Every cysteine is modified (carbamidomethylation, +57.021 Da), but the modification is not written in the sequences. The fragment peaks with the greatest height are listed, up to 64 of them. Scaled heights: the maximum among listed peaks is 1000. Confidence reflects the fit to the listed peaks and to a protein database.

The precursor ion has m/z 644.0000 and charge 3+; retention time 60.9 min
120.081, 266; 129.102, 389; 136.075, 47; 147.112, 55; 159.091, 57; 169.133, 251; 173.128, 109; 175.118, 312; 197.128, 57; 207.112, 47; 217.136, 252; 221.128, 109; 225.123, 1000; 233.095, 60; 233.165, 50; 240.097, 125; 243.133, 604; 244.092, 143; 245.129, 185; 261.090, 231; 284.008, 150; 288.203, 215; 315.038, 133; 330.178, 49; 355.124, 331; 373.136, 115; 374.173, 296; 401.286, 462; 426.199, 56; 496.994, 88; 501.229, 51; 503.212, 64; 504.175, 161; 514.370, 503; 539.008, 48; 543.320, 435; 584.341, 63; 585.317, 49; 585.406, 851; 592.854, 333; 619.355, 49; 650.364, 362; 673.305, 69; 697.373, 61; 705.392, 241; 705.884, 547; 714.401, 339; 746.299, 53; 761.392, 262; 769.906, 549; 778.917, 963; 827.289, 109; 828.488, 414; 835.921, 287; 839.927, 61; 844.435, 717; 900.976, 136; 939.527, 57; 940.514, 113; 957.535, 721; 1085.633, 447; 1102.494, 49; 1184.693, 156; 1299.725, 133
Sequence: (+42.01)-SLMEQDVKENEALLLR (0.99)
Modified residues: acetylation on the N-terminus; Precursor mass error: -4.9 ppm; Bonds covered: 14 of 15; From protein: Fermitin family homolog 2 (FERMT2, Q96AC1); Position in protein: 258-273; Organism: Homo sapiens; Residues whose order the peaks leave open: N10-E11
Matched peaks:
120.081, 266 ?; 129.102, 389 ?; 136.075, 47 ?; 147.112, 55 ?; 159.091, 57 ?; 169.133, 251 ?; 173.128, 109 ?; 175.118, 312 y1; 197.128, 57 ?; 207.112, 47 ?; 217.136, 252 LM-28 internal; 221.128, 109 ?; 225.123, 1000 b2-18; 233.095, 60 ME-28 internal; 233.165, 50 ?; 240.097, 125 ?; 243.133, 604 b2; 244.092, 143 QD internal; 245.129, 185 LM internal; 261.090, 231 ME internal; 284.008, 150 ?; 288.203, 215 y2; 315.038, 133 ?; 330.178, 49 ?; 355.124, 331 EQD-18 internal; 373.136, 115 EQD internal; 374.173, 296 b3; 401.286, 462 y3; 426.199, 56 ?; 496.994, 88 ?; 501.229, 51 KENE internal; 503.212, 64 b4; 504.175, 161 MEQD internal; 514.370, 503 y4; 539.008, 48 ?; 543.320, 435 y9^2; 584.341, 63 y10-17^2; 585.317, 49 ?; 585.406, 851 y5; 592.854, 333 y10^2; 619.355, 49 ?; 650.364, 362 y11^2; 673.305, 69 b11^2; 697.373, 61 ?; 705.392, 241 y12-18^2; 705.884, 547 y12-17^2; 714.401, 339 y12^2; 746.299, 53 b6; 761.392, 262 ?; 769.906, 549 y13-18^2; 778.917, 963 y13^2; 827.289, 109 ?; 828.488, 414 y7; 835.921, 287 y14-17^2; 839.927, 61 ?; 844.435, 717 y14^2; 900.976, 136 y15^2; 939.527, 57 y8-18; 940.514, 113 y8-17; 957.535, 721 y8; 1085.633, 447 y9; 1102.494, 49 b9; 1184.693, 156 y10; 1299.725, 133 y11

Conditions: Taxonomy: Homo sapiens. The digest was prepared with trypsin. How were the ions fragmented? By HCD.